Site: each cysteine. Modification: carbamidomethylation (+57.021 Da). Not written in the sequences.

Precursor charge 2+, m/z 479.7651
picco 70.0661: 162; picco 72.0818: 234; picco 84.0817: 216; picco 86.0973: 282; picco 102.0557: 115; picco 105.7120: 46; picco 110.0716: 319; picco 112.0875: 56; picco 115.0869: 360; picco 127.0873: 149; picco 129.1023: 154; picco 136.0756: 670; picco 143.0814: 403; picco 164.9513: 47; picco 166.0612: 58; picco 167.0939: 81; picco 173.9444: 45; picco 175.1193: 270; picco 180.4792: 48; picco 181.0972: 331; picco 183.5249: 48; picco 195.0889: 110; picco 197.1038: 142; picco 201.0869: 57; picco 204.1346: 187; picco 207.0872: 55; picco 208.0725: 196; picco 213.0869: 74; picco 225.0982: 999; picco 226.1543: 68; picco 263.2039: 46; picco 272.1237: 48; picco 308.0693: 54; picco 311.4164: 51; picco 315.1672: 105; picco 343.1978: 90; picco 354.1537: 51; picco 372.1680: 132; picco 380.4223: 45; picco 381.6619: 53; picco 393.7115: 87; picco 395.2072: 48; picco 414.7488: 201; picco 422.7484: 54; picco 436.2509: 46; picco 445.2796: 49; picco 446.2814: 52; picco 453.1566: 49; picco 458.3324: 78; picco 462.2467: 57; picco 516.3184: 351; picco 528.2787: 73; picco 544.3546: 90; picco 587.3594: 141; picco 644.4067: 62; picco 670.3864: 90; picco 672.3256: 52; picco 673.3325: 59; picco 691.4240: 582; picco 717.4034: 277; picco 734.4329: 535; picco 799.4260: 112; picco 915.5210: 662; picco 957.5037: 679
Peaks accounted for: {"y1 +R": 175.12, "y4 +K[Carbamyl]VA": 516.32, "y5 +A": 587.36, "y6 +F": 734.43, "y7 2+ +H": 436.25, "b2 +SH": 225.10, "b3 +F": 372.17, "y6-NH3": 717.40, "b2-H2O": 207.09, "b3-H2O": 354.15, "a2": 197.10, "Imm-V": 72.08, "Imm-H": 110.07, "Imm-R-NH3": 112.09}
First choice: SHFAK[Carbamyl]VAR
Conf.: strong
Mods: carbamylation on K5 | Chemical formula: C42H67N15O11 | Calculated monoisotopic mass: 957.5144 Da | Precursor error: +1.2 ppm | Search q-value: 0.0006 | Protein's organism: Pseudomonas aeruginosa | Precursor neutral mass: 957.516 Da | Order taken from the database: K5-A7

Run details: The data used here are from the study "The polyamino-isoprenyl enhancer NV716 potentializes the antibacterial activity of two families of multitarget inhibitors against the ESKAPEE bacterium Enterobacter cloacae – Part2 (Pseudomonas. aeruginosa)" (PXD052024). The sample was taken from Pseudomonas aeruginosa BWHPSA046. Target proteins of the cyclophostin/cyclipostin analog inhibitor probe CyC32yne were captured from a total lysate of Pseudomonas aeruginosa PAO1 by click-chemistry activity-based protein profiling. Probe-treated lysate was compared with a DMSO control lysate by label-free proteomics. Proteins were subjected to digestion with trypsin. Tandem mass spectra were obtained on Q Exactive Plus. Multiply charged fragments may be listed at their singly charged m/z, since the data were charge-deconvoluted.